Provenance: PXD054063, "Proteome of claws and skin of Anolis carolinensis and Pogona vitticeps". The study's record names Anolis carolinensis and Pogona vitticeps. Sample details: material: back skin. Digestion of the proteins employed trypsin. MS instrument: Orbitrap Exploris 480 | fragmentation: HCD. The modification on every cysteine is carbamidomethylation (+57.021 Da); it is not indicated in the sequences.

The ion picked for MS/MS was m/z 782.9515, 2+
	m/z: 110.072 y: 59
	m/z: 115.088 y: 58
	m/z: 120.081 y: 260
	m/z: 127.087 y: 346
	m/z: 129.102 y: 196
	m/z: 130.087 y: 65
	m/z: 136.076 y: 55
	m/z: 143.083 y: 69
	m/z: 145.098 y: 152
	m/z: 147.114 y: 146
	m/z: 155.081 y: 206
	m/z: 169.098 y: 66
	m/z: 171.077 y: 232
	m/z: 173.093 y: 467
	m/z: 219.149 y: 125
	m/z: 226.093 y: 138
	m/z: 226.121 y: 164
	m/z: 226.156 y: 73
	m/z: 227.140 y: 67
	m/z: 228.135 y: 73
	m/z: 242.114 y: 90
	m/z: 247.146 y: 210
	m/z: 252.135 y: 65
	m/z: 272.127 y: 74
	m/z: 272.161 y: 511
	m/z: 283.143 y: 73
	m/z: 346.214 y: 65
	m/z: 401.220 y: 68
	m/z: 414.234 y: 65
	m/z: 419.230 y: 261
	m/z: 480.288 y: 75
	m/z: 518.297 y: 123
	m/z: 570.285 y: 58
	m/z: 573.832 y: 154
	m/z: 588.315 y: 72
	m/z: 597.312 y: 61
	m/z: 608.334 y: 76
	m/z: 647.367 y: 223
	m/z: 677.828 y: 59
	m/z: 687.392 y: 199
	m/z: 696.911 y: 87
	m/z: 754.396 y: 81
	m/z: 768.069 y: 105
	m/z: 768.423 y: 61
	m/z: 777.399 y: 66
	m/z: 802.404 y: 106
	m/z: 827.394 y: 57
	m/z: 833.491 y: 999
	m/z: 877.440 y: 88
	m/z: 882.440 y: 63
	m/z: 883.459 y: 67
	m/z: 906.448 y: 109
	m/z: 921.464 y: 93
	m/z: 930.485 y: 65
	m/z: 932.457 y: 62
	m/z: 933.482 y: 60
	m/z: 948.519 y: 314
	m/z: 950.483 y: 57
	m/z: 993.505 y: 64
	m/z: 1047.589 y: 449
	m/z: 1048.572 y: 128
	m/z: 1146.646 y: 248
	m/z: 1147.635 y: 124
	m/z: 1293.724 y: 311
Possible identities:
- TAVFVVDPKQSFVK (strong)
Mods: none | Formula: C74H117N17O20 | Precursor error: +14.3 ppm | Explained intensity: 58% | Backbone bonds with an ion: 8 of 13 | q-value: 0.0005 | Species: Pogona vitticeps
Labelled peaks: y(1) +K = 147.114 | y(4) +SFV = 480.288 | y(7) +PKQ = 833.491 | y(8) +D = 948.519 | y(9) +V = 1047.589 | y(10)++ +V = 573.832 | y(11) +F = 1293.724 | y(11)++ = 647.367 | b(2) +TA = 173.093 | b(3) +V = 272.161 | b(4) +F = 419.230 | b(5) +V = 518.297 | y(1)-H2O = 129.102 | y(1)-NH3 = 130.087 | b(2)-H2O = 155.081 | b(4)-H2O = 401.220 | a(2) = 145.098 | internal VF-CO = 219.149 | internal PK = 226.156 | internal VF = 247.146 | internal VFV = 346.214 | internal PKQSF = 588.315 | imm(F) = 120.081